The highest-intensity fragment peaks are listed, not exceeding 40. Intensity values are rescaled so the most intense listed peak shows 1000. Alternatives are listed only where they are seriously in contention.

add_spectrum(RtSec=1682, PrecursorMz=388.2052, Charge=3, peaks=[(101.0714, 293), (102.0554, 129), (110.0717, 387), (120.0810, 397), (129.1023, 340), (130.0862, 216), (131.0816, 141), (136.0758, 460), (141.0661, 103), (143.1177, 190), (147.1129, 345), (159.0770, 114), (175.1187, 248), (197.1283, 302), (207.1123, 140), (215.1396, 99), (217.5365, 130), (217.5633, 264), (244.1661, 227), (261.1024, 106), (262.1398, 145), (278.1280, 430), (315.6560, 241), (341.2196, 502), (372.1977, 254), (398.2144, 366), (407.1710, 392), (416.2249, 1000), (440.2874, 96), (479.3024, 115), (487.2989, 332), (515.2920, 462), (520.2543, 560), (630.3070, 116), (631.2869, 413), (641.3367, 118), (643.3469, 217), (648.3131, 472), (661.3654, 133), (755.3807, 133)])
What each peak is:
ion	m/z
y1	175.1187
y2	278.1280
y3	407.1710
y4	520.2543
y5	648.3131
b4	416.2249
b5	515.2920
b6	643.3469
y2-NH3	261.1024
y5-H2O	630.3070
y5-NH3	631.2869
y5-H2O++	315.6560
b4-H2O	398.2144
a5	487.2989
int(GT-CO)	131.0816
int(GT-H2O)	141.0661
int(GT)	159.0770
int(VQL)	341.2196
immonium Q	101.0714
immonium E	102.0554
Possible identities:
* RGTTVQLECR (confident)
Chemical formula: C46H83N17O16S; Calculated mass: 1161.5924 Da; Intensity explained: 60%; Backbone bonds with an ion: 6 of 9; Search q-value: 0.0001; Protein match: Neurofascin (Nfasc, Q810U3); Position in protein: 535-544; Protein's organism: Mus musculus; Precursor neutral mass: 1161.594 Da; Residues whose order the peaks leave open: R1-T4

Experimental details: The material is from Mus musculus. The enzyme used for digestion was trypsin. Run on Q Exactive HF, fragmented with HCD.